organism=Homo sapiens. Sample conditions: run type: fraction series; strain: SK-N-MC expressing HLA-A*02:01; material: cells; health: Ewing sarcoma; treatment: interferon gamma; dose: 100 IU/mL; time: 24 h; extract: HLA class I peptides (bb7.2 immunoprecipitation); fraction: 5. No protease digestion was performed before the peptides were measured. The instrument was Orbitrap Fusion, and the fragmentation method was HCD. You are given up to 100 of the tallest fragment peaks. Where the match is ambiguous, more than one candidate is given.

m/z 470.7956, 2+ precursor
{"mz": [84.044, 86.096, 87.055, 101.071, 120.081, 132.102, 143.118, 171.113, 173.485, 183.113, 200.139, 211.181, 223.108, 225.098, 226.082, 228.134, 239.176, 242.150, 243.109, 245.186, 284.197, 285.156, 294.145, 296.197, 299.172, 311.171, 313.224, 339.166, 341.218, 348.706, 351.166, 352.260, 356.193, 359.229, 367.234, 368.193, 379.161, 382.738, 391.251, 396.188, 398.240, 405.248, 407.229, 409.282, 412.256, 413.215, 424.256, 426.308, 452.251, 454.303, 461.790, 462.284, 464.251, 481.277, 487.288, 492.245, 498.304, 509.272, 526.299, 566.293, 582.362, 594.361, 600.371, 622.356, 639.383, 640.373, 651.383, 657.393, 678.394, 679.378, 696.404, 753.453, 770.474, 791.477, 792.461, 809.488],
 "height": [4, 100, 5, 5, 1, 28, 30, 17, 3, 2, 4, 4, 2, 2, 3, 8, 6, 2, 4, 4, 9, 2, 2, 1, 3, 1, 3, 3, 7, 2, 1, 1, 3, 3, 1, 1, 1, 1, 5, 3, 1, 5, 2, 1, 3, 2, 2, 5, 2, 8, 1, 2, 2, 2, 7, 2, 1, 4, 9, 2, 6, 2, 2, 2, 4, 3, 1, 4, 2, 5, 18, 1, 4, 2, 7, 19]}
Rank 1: GLLGLQNLL
Confidence: good, 90%
Runners-up: GIIGIQNLI - speculative, 10%
Mass alone cannot separate the I and L versions.
Modified residues: none
Monoisotopic mass: 939.5753 Da
Intensity explained: 78%
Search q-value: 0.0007
Neutral mass: 939.577 Da
Residues whose order the peaks leave open: G1-L2
Annotated peaks, taking the likeliest candidate: [(86.096, "imm. L/I"), (143.118, "a2"), (132.102, "y1"), (809.488, "b8"), (696.404, "b7"), (171.113, "b2"), (284.197, "b3"), (454.303, "b5"), (228.134, "internal NL"), (341.218, "b4"), (487.288, "y4"), (792.461, "b8-NH3"), (582.362, "b6"), (426.308, "a5"), (679.378, "b7-NH3"), (87.055, "imm. N"), (101.071, "imm. Q"), (245.186, "y2"), (243.109, "internal QN"), (84.044, "imm. Q-NH3"), (200.139, "internal NL-CO"), (770.474, "y7"), (657.393, "y6"), (640.373, "y6-NH3"), (356.193, "internal LQN"), (359.229, "y3"), (299.172, "internal GLQ"), (412.256, "internal LGLQ"), (313.224, "a4"), (242.150, "internal LQ"), (678.394, "b7-H2O"), (413.215, "internal GLQN"), (462.284, "p-NH3^2+"), (600.371, "y5"), (791.477, "b8-H2O"), (461.790, "p-H2O^2+"), (753.453, "y7-NH3")]